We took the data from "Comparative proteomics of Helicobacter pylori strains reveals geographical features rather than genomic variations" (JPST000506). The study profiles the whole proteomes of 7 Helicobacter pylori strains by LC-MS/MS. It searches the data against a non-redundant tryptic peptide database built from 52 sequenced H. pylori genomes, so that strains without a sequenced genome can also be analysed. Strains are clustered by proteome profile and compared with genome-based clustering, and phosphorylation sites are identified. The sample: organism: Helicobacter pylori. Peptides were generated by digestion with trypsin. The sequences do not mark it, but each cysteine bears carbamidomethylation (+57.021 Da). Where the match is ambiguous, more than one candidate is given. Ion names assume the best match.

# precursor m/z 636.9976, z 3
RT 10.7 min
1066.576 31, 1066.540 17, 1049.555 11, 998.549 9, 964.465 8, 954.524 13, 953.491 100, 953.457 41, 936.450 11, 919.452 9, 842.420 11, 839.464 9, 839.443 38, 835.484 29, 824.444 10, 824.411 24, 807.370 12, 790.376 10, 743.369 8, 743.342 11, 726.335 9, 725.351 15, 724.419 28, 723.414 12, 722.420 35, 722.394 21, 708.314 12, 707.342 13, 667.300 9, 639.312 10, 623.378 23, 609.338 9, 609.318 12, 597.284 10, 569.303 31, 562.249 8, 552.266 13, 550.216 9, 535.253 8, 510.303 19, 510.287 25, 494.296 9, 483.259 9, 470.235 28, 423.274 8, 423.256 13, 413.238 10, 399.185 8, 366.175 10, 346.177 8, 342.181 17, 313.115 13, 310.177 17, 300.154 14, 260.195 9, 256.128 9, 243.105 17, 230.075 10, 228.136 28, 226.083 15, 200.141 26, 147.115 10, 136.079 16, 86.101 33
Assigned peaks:
147.115: y1
260.195: y2
423.256: y3
510.287: y4
623.378: y5
724.419: y6
839.443: y7
953.491: y8
1066.576: y9
228.136: b2
342.181: b3
470.235: b4
569.303: b5
743.369: b7
842.420: b8
936.450: y8-NH3
1049.555: y9-NH3
639.312: b6-NH3
725.351: b7-H2O
726.335: b7-NH3
824.411: b8-H2O
200.141: a2
230.075: internal ND
Interpretation: NLNQVSSVINDTISYLK with an M+1 precursor
Probability: 90%
Elemental formula: C83H138N22O29 | Share of listed intensity explained: 48%